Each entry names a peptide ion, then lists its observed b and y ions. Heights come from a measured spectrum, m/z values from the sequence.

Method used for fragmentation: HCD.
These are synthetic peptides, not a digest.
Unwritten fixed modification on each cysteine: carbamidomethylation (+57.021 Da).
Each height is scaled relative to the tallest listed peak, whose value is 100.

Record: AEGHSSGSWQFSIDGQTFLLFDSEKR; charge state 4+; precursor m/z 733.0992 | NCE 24
175.119 [3] [y1]
201.087 [2] [b2]
303.214 [5] [y2]
395.167 [2] [b4]
450.186 [18] [b9(2+)]
482.199 [3] [b5]
514.215 [47] [b10(2+)]
519.289 [4] [y4]
556.958 [7] [y14(3+)]
569.231 [2] [b6]
587.749 [21] [b11(2+)]
626.253 [3] [b7]
628.338 [5] [y10(2+)]
631.265 [14] [b12(2+)]
634.315 [5] [y5]
634.991 [7] [y16(3+)]
677.678 [4] [y17(3+)]
713.285 [19] [b8]
720.878 [29] [y12(2+)]
739.704 [1] [y18(3+)]
745.321 [2] [b14(2+)]
778.391 [100] [y13(2+)]
781.384 [8] [y6]
834.933 [55] [y14(2+)]
878.449 [83] [y15(2+)]
894.468 [8] [y7]
899.364 [19] [b9]
910.437 [9] [y24(3+)]
951.983 [82] [y16(2+)]
1016.013 [8] [y17(2+)]
1027.423 [26] [b10]
1154.620 [2] [y9]
1174.491 [3] [b11]
1255.668 [3] [y10]
1261.523 [1] [b12]

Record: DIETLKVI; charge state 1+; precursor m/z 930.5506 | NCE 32
132.102 [1] [y1]
229.118 [51] [b2]
231.170 [3] [y2]
358.161 [51] [b3]
359.265 [43] [y3]
459.209 [100] [b4]
472.349 [7] [y4]
572.293 [19] [b5]
573.397 [4] [y5]
700.388 [5] [b6]
702.440 [2] [y6]
799.456 [62] [b7]

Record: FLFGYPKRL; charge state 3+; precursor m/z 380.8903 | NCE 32
132.102 [16] [y1]
257.179 [19] [y4(2+)]
261.160 [9] [b2]
288.203 [3] [y2]
338.711 [7] [y5(2+)]
416.298 [9] [y3]
440.756 [17] [y7(2+)]
513.351 [100] [y4]
676.414 [12] [y5]
733.436 [72] [y6]
880.504 [15] [y7]

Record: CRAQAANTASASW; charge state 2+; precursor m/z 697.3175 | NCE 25
205.097 [46] [y1]
292.129 [100] [y2]
317.139 [6] [b2]
363.166 [9] [y3]
386.680 [2] [b7(2+)]
388.176 [2] [b3]
437.203 [22] [b8(2+)]
450.198 [13] [y4]
472.722 [13] [b9(2+)]
516.235 [28] [b4]
516.238 [28] [b10(2+)]
521.235 [8] [y5]
551.757 [8] [b11(2+)]
587.272 [17] [b5]
595.273 [18] [b12(2+)]
622.283 [4] [y6]
658.309 [19] [b6]
736.326 [3] [y7]
772.352 [16] [b7]
807.363 [3] [y8]
873.400 [18] [b8]
878.400 [2] [y9]
944.437 [50] [b9]
1031.469 [26] [b10]
1102.506 [72] [b11]
1189.538 [31] [b12]

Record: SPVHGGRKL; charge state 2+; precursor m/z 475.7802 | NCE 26
185.092 [24] [b2]
284.160 [18] [b3]
334.204 [100] [y6(2+)]
383.738 [34] [y7(2+)]
410.233 [34] [b8(2+)]
421.219 [25] [b4]
432.264 [43] [y8(2+)]
473.319 [11] [y4]
530.341 [70] [y5]
667.400 [73] [y6]
766.468 [24] [y7]